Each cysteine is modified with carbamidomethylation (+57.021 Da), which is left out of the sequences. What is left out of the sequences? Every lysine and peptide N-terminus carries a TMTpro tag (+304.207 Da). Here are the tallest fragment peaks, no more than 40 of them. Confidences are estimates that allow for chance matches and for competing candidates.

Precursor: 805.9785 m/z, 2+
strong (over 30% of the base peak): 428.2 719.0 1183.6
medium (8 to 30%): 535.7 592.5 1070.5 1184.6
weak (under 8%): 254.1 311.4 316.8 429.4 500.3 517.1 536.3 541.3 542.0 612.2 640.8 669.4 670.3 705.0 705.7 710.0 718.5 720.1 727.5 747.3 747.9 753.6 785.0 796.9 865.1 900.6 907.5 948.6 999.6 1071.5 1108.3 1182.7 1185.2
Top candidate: ALTYFVALPGVGV - fairly high
Modified residues: only the fixed ones
Chemical formula: C72[13C]7H124N14[15N]2O19
Backbone bonds with an ion: 3 of 12
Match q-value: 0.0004
Protein: Cytochrome c oxidase subunit 6A1, mitochondrial (Cox6a1, P43024)
Measured neutral mass: 1609.942 Da
Termini: one end was not made by the enzyme
Order not shown by the fragments: A1-V6, P9-V13
Annotated peaks: y5 = 428.2 | y5 isotope = 429.4 | y6 = 541.3 | y7 = 612.2 | precursor-18(2+) = 796.9 | b6 = 999.6 | b7 = 1070.5 | b7 isotope = 1071.5 | b8 = 1183.6 | b8 isotope = 1184.6

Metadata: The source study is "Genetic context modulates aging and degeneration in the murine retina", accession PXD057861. Derived from Mus musculus. The sample: material: retina; mixed conditions: nine mouse strains at 4, 12 and 18 months, both sexes, plus pooled carrier channel. enzyme=trypsin. Spectra from Orbitrap Eclipse, fragmentation method CID. Fragment tolerance: 0.5 m/z.